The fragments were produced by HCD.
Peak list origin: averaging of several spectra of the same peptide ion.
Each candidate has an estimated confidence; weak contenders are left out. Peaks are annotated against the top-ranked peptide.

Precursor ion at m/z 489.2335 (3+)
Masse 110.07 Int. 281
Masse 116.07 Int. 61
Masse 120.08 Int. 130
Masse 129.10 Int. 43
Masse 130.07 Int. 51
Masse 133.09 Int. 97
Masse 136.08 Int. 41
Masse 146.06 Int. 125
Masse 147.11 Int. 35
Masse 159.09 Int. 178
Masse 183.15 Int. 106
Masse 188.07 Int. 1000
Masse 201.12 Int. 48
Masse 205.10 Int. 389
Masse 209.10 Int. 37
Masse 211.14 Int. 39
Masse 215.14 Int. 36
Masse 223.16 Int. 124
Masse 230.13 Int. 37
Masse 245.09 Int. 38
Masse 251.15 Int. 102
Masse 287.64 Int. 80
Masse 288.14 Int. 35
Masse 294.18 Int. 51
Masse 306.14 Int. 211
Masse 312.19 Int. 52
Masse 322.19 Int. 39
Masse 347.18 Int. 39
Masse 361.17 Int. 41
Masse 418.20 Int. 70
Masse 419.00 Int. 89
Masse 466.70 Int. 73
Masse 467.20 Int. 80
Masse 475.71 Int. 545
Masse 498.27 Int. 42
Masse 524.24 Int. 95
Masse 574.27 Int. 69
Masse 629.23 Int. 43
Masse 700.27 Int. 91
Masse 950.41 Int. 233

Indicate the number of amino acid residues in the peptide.
12 residues long.

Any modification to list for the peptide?
No, nothing to report.

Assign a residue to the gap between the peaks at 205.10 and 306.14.
Here the gap is 101.04, a match for threonine (T) with its residue mass of 101.05.

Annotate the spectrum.
H immonium = 110.07, F immonium = 120.08, W immonium = 159.09, internal-PL-CO = 183.15, y1 = 205.10, internal-AH = 209.10, internal-PL = 211.14, internal-LT = 215.14, a2 = 223.16, b4(2+) = 230.13, b2 = 251.15, b5(2+) = 287.64, y2-H2O = 288.14, internal-PLT-H2O = 294.18, y2 = 306.14, internal-PLT = 312.19, b3 = 322.19, b6(2+) = 361.17, b7(2+) = 418.20, b8-H2O(2+) = 466.70, b8-NH3(2+) = 467.20, b8(2+) = 475.71, y4-H2O = 498.27, b9(2+) = 524.24, b5 = 574.27, b8 = 950.41

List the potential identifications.
HIAHDFNDPLTW, probability 99%